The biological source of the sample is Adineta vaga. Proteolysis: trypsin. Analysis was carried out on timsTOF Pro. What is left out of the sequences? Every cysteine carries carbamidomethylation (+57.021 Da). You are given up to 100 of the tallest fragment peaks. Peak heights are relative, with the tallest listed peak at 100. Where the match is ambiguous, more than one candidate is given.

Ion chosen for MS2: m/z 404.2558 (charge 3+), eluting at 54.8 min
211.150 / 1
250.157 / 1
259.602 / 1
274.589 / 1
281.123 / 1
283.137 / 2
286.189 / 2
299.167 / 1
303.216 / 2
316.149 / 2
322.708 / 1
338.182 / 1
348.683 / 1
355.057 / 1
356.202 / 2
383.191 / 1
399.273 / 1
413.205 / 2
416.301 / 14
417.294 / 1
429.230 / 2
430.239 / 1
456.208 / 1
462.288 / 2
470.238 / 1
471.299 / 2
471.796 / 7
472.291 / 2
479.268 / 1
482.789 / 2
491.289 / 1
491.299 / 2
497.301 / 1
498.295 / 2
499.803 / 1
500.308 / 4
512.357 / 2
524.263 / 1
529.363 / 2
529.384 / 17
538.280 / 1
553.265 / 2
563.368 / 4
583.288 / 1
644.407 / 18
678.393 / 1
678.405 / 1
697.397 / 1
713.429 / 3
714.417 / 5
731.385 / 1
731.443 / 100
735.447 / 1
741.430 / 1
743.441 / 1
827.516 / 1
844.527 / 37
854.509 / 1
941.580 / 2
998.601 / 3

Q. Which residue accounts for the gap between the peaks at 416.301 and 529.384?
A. A difference of 113.083 is observed; it matches leucine or isoleucine (L/I), residue mass 113.084.

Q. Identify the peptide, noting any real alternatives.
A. VLGPISDILKR
Assignment confidence: secure

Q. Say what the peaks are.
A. 303.216 [y2] | 416.301 [y3] | 529.384 [y4] | 644.407 [y5] | 322.708 [y5++] | 731.443 [y6] | 844.527 [y7] | 941.580 [y8] | 998.601 [y9] | 499.803 [y9++] | 286.189 [y2-NH3] | 399.273 [y3-NH3] | 512.357 [y4-NH3] | 713.429 [y6-H2O] | 714.417 [y6-NH3] | 462.288 [y8-H2O++] | 491.289 [y9-NH3++] | 316.149 [internal-ISD] | 413.205 [internal-PISD]